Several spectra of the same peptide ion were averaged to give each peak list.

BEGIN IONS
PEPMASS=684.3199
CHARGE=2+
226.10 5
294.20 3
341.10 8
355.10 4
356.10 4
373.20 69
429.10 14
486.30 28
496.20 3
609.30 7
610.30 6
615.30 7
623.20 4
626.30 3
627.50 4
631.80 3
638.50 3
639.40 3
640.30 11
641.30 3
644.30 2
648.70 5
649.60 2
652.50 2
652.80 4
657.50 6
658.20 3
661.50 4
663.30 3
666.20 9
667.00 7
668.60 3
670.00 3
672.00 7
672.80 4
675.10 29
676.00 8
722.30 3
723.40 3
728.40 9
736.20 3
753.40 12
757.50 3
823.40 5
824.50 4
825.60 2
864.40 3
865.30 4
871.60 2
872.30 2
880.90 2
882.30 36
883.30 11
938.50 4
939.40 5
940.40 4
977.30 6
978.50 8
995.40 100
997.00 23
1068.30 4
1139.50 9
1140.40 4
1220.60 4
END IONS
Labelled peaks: 355.10 = y3-H2O | 373.20 = y3 | 486.30 = y4 | 615.30 = y5 | 623.20 = b6-NH3 | 640.30 = b6 | 641.30 = b6 isotope | 675.10 = p-H2O(2+) | 728.40 = y6 | 753.40 = b7 | 864.40 = b8-H2O | 865.30 = b8-NH3 | 882.30 = b8 | 883.30 = b8 isotope | 978.50 = b9-NH3 | 995.40 = b9 | 1220.60 = b11
Sequence: E[Glu->pyro-Glu]IDNGEIEIPQE (90%)
Chemical formula: C58H90N14O24
Bonds covered: 5 of 11

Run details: Source species: Schizosaccharomyces pombe. Acquired with CID fragmentation. Fragments were measured at unit resolution, so match them within 0.5 m/z.